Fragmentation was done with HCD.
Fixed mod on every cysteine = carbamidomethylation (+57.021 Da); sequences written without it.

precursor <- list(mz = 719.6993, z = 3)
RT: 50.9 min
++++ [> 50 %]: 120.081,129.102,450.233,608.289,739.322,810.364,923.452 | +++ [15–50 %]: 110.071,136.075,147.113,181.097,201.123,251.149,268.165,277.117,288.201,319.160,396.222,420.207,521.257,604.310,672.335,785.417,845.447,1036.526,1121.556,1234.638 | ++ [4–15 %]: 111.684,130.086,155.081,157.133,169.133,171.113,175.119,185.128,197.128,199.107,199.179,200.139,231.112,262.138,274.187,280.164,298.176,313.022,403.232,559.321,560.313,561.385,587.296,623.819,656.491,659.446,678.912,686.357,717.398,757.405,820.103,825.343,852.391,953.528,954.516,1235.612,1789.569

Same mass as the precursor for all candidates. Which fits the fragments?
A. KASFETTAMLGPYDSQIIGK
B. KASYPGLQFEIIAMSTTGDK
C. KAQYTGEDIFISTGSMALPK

Option: B; peptide: KASYPGLQFEIIAMSTTGDK. Matched fragment ions of the b and y series: 3 for A, 17 for B and 4 for C.

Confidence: 0.99
Ion assignments:
  739.322 y7
  810.364 y8
  608.289 y6
  129.102 y1-H2O
  120.081 imm(F)
  923.452 y9
  450.233 b4
  1121.556 b10
  420.207 y4
  136.075 imm(Y)
  396.222 PGLQ internal
  521.257 y5
  319.160 y3
  845.447 b8
  277.117 FE internal
  1234.638 b11
  1036.526 y10
  268.165 PGL internal
  672.335 PGLQFE internal
  147.113 y1
  604.310 b6
  171.113 GL internal
  157.133 IA-CO internal
  717.398 b7
  155.081 PG internal
  262.138 y2
  185.128 IA internal
  130.086 y1-NH3
  200.139 b2